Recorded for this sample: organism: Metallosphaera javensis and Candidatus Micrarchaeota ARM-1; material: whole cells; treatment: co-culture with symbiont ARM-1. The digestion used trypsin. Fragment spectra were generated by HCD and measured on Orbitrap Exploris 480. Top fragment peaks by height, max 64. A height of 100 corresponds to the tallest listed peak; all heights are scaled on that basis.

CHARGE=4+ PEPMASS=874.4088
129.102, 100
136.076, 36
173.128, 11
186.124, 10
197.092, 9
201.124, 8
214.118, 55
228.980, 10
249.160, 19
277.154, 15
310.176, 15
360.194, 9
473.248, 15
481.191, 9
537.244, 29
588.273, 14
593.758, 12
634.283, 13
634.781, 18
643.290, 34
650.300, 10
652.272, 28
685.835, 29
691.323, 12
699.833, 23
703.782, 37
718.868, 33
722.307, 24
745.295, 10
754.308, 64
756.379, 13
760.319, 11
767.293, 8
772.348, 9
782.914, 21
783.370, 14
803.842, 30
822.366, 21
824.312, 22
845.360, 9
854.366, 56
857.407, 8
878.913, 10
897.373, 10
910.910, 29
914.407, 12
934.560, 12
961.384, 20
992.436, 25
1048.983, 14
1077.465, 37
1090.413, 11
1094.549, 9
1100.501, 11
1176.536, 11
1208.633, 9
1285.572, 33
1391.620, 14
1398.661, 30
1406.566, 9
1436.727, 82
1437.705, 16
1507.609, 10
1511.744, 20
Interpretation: VNVNTGDREDQGILYLTVTGTSAEHGDDGM[Oxidation]TGR - 99%
Modifications: oxidation on M30 | Calculated mass: 3493.6016 Da | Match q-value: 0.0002 | Observed mass: 3493.606 Da
Annotation: 754.308 [y15^2+], 854.366 [y17^2+], 214.118 [b2], 703.782 [y14^2+], 136.076 [imm. Y], 643.290 [b12^2+], 1285.572 [b12], 1398.661 [b13], 803.842 [y16^2+], 910.910 [y18^2+], 537.244 [y5], 652.272 [y6], 992.436 [y19^2+], 722.307 [y15-CH4SO^2+], 699.833 [b13^2+], 824.312 [y8], 822.366 [y17-CH4SO^2+], 1511.744 [b14], 961.384 [y9], 249.160 [int(LY-CO)], 634.781 [b12-NH3^2+], 473.248 [y5-CH4SO], 277.154 [int(LY)], 588.273 [y6-CH4SO], 1048.983 [y20^2+], 634.283 [b12-H2O^2+], 756.379 [b14^2+], 691.323 [b13-NH3^2+], 173.128 [int(TV-CO)], 1100.501 [b10], 1090.413 [y10], 760.319 [y8-CH4SO], 745.295 [y15-H2O^2+], 878.913 [y18-CH4SO^2+], 186.124 [a2], 1507.609 [y15], 481.191 [y9^2+], 1406.566 [y14], 845.360 [y17-H2O^2+], 197.092 [b2-NH3], 201.124 [int(TV)], 767.293 [y7]